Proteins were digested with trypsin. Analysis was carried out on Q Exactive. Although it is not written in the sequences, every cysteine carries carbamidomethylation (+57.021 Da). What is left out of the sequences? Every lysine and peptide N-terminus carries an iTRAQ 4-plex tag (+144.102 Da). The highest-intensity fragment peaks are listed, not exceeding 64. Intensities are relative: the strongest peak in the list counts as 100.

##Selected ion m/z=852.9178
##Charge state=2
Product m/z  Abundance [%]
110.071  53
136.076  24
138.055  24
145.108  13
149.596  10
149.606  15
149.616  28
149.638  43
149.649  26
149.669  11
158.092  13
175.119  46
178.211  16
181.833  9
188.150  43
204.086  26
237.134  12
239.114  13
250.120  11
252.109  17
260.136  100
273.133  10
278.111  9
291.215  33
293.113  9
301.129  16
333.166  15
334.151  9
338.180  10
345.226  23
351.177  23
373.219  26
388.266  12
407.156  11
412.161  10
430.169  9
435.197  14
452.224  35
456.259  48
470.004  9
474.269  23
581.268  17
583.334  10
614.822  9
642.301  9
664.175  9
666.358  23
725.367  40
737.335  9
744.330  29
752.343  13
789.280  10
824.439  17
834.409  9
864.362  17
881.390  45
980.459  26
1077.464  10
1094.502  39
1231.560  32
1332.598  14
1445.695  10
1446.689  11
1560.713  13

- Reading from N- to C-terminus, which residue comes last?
  Arginine (R)

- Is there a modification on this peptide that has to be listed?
  The answer is no.

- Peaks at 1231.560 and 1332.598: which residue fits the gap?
  The peaks are 101.038 apart, matching threonine (T) with residue mass 101.048.

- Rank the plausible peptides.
  DITHNVHYENYR (0.99)

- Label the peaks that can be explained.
  * 110.071 = immonium H
* 136.076 = immonium Y
* 145.108 = intact tag
* 158.092 = y1-17
* 175.119 = y1
* 237.134 = int VH
* 239.114 = int TH
* 250.120 = int NY-28
* 252.109 = int HN
* 260.136 = b1
* 273.133 = int HY-28
* 278.111 = int NY
* 293.113 = int YE
* 301.129 = int HY
* 338.180 = y2
* 345.226 = a2
* 351.177 = int HNV
* 373.219 = b2
* 407.156 = int YEN
* 412.161 = int HYE-18
* 430.169 = int HYE
* 435.197 = y3-17
* 452.224 = y3
* 456.259 = b3-18
* 474.269 = b3
* 581.268 = y4
* 725.367 = b5
* 744.330 = y5
* 824.439 = b6
* 864.362 = y6-17
* 881.390 = y6
* 980.459 = y7
* 1094.502 = y8
* 1231.560 = y9
* 1332.598 = y10
* 1445.695 = y11
* 1446.689 = y11 M+1